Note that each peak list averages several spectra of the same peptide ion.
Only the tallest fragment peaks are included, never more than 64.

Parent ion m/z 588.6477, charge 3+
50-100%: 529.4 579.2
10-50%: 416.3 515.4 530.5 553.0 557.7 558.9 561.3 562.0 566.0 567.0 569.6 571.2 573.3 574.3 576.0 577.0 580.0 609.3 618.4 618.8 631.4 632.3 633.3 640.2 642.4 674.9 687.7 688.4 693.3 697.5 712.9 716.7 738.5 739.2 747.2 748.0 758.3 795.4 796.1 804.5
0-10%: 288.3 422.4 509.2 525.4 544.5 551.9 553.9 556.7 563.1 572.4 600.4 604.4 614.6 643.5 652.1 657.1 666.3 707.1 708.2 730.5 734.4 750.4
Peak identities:
m/z 288.3: y2 +LR
m/z 416.3: y3 +Q
m/z 529.4: y4 +L
m/z 642.4: y5 +I
m/z 567.0: y10^2+
m/z 697.5: y12^2+ +NF
m/z 748.0: y13^2+ +T
m/z 804.5: y14^2+ +I
m/z 632.3: b6
m/z 562.0: b11^2+
m/z 618.4: b12^2+ +I
m/z 674.9: b13^2+ +L
m/z 795.4: b15^2+ +QL
m/z 609.3: b12-H2O^2+
m/z 530.5: y4 isotope
Assignment: GVITNFDSSNSILQLR
Certainty: almost certain, 99%
Modifications: none; Share of listed intensity explained: 36%; Backbone bonds with an ion: 9 of 15; Residues the ladder does not order: G1-V2, N5-F6, D7-S11

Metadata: The sample was obtained from Schizosaccharomyces pombe. The fragmentation method was CID. MS2 resolution: low (0.5 m/z tolerance).